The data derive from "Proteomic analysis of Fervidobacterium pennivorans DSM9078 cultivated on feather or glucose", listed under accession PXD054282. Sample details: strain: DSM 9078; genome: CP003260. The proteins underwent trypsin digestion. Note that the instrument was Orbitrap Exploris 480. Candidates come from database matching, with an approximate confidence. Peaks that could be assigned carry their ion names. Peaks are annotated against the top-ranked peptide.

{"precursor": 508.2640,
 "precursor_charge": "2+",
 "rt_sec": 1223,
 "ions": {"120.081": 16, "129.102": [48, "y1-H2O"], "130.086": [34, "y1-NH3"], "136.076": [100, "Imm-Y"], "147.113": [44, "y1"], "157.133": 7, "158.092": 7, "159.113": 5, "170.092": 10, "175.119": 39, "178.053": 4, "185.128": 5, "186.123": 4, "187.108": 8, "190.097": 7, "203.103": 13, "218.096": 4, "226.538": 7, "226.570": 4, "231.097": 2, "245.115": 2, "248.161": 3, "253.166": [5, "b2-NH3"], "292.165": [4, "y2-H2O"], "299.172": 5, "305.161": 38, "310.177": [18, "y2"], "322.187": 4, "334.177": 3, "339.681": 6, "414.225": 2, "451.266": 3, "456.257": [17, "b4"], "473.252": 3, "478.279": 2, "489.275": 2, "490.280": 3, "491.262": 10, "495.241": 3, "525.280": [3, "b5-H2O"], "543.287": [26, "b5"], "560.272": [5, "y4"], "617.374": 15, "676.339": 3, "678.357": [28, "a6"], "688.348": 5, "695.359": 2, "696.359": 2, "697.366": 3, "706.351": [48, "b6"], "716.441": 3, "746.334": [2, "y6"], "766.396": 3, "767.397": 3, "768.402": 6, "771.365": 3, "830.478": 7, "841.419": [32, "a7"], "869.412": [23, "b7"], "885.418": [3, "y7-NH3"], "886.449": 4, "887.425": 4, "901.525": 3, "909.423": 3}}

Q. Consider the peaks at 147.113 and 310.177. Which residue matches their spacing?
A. Delta = 163.064; match: tyrosine (Y) (residue mass 163.063).

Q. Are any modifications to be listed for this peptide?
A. No modifications to list.

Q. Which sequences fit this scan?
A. {"IRADSYYK": "98%"}
Probable second peptide in the scan: LANVSINRK, charge 2, m/z 507.81; its peaks: 185.128 b2; 299.172 b3; 617.374 y5; 716.441 y6; 901.525 y8